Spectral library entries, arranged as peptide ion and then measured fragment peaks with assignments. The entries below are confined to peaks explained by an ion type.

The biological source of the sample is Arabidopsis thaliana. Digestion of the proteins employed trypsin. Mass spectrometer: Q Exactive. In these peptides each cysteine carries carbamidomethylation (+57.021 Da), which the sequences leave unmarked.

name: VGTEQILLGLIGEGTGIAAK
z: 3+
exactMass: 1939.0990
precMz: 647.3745
ions:
- {mz: 497.238, intensity: 6, ion: "b5-H2O"}
- {mz: 515.245, intensity: 4, ion: "b5"}
- {mz: 560.340, intensity: 4, ion: "y6"}
- {mz: 600.328, intensity: 3, ion: "y7-NH3"}
- {mz: 610.310, intensity: 4, ion: "b6-H2O"}
- {mz: 617.364, intensity: 28, ion: "y7"}
- {mz: 628.333, intensity: 12, ion: "b6"}
- {mz: 723.408, intensity: 4, ion: "b7-H2O"}
- {mz: 728.387, intensity: 3, ion: "y8-H2O"}
- {mz: 741.416, intensity: 12, ion: "b7"}
- {mz: 746.406, intensity: 14, ion: "y8"}
- {mz: 785.418, intensity: 10, ion: "y9-H2O"}
- {mz: 803.426, intensity: 100, ion: "y9"}
- {mz: 836.489, intensity: 3, ion: "b8-H2O"}
- {mz: 854.494, intensity: 5, ion: "b8"}
- {mz: 883.527, intensity: 3, ion: "a9"}
- {mz: 893.507, intensity: 15, ion: "b9-H2O"}
- {mz: 911.519, intensity: 45, ion: "b9"}
- {mz: 916.506, intensity: 25, ion: "y10"}
- {mz: 1006.596, intensity: 9, ion: "b10-H2O"}
- {mz: 1024.604, intensity: 13, ion: "b10"}
- {mz: 1086.616, intensity: 9, ion: "y12"}
Probability: 0.99

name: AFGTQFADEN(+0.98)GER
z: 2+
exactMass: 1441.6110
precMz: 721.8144
ions:
- {mz: 361.184, intensity: 35, ion: "y3"}
- {mz: 476.210, intensity: 15, ion: "y4"}
- {mz: 605.255, intensity: 21, ion: "y5"}
- {mz: 652.310, intensity: 9, ion: "b6"}
- {mz: 791.314, intensity: 48, ion: "y7"}
- {mz: 938.383, intensity: 100, ion: "y8"}
- {mz: 1049.417, intensity: 18, ion: "y9-NH3"}
- {mz: 1066.435, intensity: 25, ion: "y9"}
- {mz: 1224.498, intensity: 29, ion: "y11"}
Probability: 0.99

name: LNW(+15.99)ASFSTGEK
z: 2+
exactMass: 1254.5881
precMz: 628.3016
ions:
- {mz: 413.184, intensity: 5, ion: "b3-NH3"}
- {mz: 430.213, intensity: 8, ion: "b3"}
- {mz: 434.225, intensity: 10, ion: "y4"}
- {mz: 505.734, intensity: 23, ion: "y9-H2O++"}
- {mz: 514.741, intensity: 13, ion: "y9++"}
- {mz: 521.255, intensity: 14, ion: "y5"}
- {mz: 562.751, intensity: 4, ion: "y10-H2O++"}
- {mz: 571.757, intensity: 4, ion: "y10++"}
- {mz: 619.298, intensity: 7, ion: "precursor-H2O++"}
- {mz: 668.328, intensity: 21, ion: "y6"}
- {mz: 737.338, intensity: 4, ion: "y7-H2O"}
- {mz: 808.385, intensity: 5, ion: "y8-H2O"}
- {mz: 826.392, intensity: 100, ion: "y8"}
- {mz: 1010.454, intensity: 17, ion: "y9-H2O"}
- {mz: 1028.467, intensity: 55, ion: "y9"}
- {mz: 1125.482, intensity: 8, ion: "y10-NH3"}
- {mz: 1142.506, intensity: 14, ion: "y10"}
Probability: 0.85
Not ruled out: INW(+15.99)ASFSTGEK (prob. 0.05)